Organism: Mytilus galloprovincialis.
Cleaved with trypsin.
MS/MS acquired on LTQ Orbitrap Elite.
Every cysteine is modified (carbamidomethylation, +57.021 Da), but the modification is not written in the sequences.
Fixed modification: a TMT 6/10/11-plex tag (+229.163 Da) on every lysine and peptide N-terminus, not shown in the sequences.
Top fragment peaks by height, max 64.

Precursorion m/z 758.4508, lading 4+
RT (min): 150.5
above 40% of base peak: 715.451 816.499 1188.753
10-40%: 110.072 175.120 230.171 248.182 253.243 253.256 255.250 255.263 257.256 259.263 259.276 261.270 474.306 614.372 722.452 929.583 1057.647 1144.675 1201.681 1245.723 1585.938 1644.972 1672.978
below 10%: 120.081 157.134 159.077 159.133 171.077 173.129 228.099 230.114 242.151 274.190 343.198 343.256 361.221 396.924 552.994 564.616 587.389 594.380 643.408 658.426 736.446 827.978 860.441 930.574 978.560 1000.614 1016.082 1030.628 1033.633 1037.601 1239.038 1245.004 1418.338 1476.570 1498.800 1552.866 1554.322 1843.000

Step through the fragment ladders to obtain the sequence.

Precursor record: m/z 758.4508 | charge 4+ | neutral mass 3029.774 Da.

y ions, from the C-terminus, starting at water plus a proton (19.018):
y1 175.120: +156.102 = R
y2 274.190: +99.070 = V
y3 361.221: +87.031 = S
y4 474.306: +113.085 = L/I
y5 587.389: +113.083 = L/I
y6 658.426: +71.037 = A
y7 715.451: +57.025 = G
y8 816.499: +101.048 = T
y9 929.583: +113.084 = L/I
y10 1000.614: +71.031 = A
y11 1057.647: +57.033 = G
y12 1144.675: +87.028 = S
y13 1245.723: +101.048 = T
y? 1843.000: +597.277 = an unread stretch
Subtracting the last y ion from MH+: 1187.78 = an unread stretch

b ladder from the N-terminus, baseline proton = 1.007:
b? 1188.753: +1187.746 = an unread stretch
b? 1585.938: +397.185 = an unread stretch
b? 1672.978: +87.040 = S

Joining the ladders at b 1672.978 and y 1245.723: 113.09 = L/I

From these steps alone: {1187.746}{397.185}SLTSGALTGALLSVR. Leu and Ile weigh the same, so both are written L.

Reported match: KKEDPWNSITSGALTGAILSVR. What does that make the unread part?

1187.746 = (+229.16)-K(+229.16)K(+229.16)ED (calculated 1187.748)
397.185 = PWN (calculated 397.175)
Its calculated mass is 3029.748 Da, and the precursor gives 3029.774.

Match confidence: firm, 99%
Peak annotations: y_1 (175.120), y_2 (274.190), y_3 (361.221), y_4 (474.306), y_5 (587.389), y_6 (658.426), y_7 (715.451), y_8 (816.499), y_9 (929.583), y_10 (1000.614), y_11 (1057.647), y_12 (1144.675), y_13 (1245.723), y_18 (1843.000), b_4 (1188.753), b_4+++ (396.924), b_5++ (643.408), b_6++ (736.446), b_7 (1585.938), b_8 (1672.978), b_12++ (1016.082), b_8-H2O++ (827.978), b_11-H2O++ (978.560), a_8 (1644.972), TG internal (159.077), TGA internal (230.114), GAL internal (242.151), GALT internal (343.198), intact tag (230.171)